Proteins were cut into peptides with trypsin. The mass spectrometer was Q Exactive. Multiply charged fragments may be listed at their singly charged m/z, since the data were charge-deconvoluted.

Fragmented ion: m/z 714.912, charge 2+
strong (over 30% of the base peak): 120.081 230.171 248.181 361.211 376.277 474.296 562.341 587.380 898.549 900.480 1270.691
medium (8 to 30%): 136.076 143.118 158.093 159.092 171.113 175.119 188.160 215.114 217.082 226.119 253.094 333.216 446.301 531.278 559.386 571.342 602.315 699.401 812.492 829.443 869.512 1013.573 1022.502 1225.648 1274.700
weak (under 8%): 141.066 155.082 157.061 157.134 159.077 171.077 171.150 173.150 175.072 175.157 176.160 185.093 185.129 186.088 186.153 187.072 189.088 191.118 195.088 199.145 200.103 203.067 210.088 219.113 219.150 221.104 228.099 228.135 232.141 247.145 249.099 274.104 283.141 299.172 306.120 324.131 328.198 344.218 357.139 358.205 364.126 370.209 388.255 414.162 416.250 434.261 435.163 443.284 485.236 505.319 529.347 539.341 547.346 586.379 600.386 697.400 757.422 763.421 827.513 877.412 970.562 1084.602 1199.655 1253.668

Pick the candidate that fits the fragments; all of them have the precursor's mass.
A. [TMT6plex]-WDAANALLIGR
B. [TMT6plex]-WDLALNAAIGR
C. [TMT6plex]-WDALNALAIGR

Candidate C.

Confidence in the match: confident, 99%
Matched peaks: 230.171 intact tag, 900.480 b6, 898.549 y9, 531.278 b2, 829.443 b5, 175.119 y1, 602.315 b3, 1013.573 b7, 159.092 imm W, 158.093 y1-NH3, 215.114 y2-NH3, 416.250 b1, 388.255 a1, 827.513 y8, 1084.602 b8, 232.141 y2, 600.386 y6, 328.198 y3-NH3, 529.347 y5